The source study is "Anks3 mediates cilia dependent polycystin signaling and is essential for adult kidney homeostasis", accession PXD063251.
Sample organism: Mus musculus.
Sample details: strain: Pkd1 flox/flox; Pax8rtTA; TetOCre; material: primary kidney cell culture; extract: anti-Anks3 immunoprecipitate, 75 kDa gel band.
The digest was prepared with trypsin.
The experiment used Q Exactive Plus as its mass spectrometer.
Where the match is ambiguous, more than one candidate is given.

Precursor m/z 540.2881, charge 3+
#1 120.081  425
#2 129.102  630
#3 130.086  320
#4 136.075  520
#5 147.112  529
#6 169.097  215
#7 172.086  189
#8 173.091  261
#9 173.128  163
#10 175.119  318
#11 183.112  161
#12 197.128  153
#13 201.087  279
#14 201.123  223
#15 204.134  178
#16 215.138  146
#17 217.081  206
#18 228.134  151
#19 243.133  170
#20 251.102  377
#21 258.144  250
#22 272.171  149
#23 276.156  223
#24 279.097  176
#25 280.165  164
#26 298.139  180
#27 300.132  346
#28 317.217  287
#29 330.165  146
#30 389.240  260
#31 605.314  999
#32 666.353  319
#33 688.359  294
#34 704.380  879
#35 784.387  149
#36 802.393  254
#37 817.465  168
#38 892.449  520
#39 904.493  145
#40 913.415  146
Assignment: LDKTEQSLVSELEK (firm, 99%)
Bond coverage: 7 of 13
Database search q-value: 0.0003
Source protein: Leucine zipper protein 1 (Luzp1, Q8R4U7)
Residues: 172-185
Organism: Mus musculus
Observed mass: 1617.842 Da
Order not shown by the fragments: L1-Q6, S10-E11
Peak labels: 605.314 y5 | 704.380 y6 | 129.102 y1-H2O | 147.112 y1 | 130.086 y1-NH3 | 389.240 y3 | 802.393 b7 | 258.144 y2-H2O | 276.156 y2 | 201.123 a2 | 817.465 y7 | 784.387 b7-H2O | 330.165 int(SEL) | 904.493 y8